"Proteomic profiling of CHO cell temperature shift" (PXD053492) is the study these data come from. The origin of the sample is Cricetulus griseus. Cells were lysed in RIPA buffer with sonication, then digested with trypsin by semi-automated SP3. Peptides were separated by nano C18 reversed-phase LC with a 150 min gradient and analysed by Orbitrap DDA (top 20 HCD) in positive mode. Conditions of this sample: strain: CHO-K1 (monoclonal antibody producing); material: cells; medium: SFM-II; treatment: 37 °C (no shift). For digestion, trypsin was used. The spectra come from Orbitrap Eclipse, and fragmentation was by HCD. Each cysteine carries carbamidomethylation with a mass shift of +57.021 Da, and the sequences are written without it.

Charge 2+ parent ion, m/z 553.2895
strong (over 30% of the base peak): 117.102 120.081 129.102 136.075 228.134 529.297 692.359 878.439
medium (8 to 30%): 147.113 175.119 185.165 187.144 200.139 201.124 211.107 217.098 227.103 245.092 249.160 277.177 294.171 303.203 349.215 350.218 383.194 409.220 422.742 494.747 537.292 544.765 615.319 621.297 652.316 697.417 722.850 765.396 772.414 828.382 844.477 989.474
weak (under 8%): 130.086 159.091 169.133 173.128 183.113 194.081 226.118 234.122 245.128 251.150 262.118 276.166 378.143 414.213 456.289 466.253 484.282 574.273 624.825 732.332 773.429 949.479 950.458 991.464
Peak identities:
529.297 → y5
878.439 → y7
228.134 → b2
129.102 → y1-H2O
136.075 → imm Y
692.359 → y6
494.747 → y8-H2O²⁺
147.113 → y1
211.107 → b2-NH3
989.474 → y8-NH3
383.194 → int(PEGV)
227.103 → int(PE)
303.203 → y3
200.139 → a2
130.086 → y1-NH3
414.213 → b3
159.091 → imm W
Peptide: VQWYPEGVK
Certainty: 90%
Modified residues: none
Chemical formula: C53H76N12O14
Error: +3.7 ppm
Explained intensity: 50%
Cleavages seen: 5 of 8
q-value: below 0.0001
Precursor neutral mass: 1104.564 Da
Stretches of unproven order: V1-Q2, P5-E6, G7-V8